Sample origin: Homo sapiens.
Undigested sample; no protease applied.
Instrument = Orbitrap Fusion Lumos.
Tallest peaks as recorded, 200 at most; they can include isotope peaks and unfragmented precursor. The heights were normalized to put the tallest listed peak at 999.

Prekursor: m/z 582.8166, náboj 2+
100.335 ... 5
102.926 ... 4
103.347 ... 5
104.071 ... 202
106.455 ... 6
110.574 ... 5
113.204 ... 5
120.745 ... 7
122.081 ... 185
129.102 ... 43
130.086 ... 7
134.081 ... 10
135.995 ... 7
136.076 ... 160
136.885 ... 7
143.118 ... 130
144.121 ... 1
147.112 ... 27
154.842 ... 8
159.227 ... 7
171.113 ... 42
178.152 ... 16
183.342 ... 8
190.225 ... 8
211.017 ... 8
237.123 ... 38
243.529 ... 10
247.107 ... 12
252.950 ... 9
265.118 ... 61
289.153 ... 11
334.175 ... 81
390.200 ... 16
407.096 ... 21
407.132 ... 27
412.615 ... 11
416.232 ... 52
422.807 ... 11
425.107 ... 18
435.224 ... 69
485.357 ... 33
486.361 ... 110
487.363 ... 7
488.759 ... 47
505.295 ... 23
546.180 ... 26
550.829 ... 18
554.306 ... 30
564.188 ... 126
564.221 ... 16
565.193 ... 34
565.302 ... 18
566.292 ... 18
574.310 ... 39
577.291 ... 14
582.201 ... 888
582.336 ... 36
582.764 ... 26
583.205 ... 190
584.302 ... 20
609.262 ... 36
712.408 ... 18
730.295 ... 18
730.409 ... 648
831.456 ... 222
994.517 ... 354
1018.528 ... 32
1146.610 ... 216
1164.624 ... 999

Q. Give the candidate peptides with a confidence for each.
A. GLYTPQTKEK, probability 99%

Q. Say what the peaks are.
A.
1164.62 prec
730.41 y6
994.52 y8
831.46 y7
136.08 imm(Y)
143.12 a2
334.18 b3
435.22 b4
265.12 int(YT)
416.23 y7^2+
488.76 y8-18^2+
129.10 y1-18
171.11 b2
574.31 prec-17^2+
237.12 int(YT-28)
1018.53 b9
554.31 y9^2+
147.11 y1
505.30 y4
584.30 int(PQTKE)
247.11 int(YT-18)
130.09 y1-17
144.12 a2 13C